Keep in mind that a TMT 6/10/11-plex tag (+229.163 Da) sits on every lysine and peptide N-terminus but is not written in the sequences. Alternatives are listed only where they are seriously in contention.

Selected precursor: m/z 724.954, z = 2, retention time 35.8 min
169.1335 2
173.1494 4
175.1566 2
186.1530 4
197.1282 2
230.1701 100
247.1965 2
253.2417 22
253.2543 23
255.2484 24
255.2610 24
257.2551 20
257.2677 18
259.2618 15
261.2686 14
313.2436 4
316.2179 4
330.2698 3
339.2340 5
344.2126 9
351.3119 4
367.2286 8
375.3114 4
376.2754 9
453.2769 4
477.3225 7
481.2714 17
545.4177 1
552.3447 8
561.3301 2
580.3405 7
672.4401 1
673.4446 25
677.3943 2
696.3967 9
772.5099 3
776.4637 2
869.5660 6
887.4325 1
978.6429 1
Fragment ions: 376.2754 -> y1 +K, 477.3225 -> y2 +T, 673.4446 -> y4 +PV, 772.5099 -> y5 +V, 869.5660 -> y6 +P, 367.2286 -> b1 +H, 481.2714 -> b2 +N, 580.3405 -> b3 +V, 677.3943 -> b4 +P, 776.4637 -> b5 +V, 339.2340 -> a1, 453.2769 -> a2, 552.3447 -> a3, 230.1701 -> cleaved tag
Sequences that fit:
* HNVPVPVTK | confident, 99%
Theoretical neutral mass: 1447.8917 Da
Explained intensity: 48%
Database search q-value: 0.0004
Neutral mass: 1447.893 Da

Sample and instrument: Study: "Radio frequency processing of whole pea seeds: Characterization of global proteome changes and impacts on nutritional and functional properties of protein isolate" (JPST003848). Organism: Lathyrus oleraceus subsp. oleraceus. Recorded for this sample: material: seed protein isolate. The enzyme used for digestion was trypsin. Measurements were performed with Q Exactive as the instrument.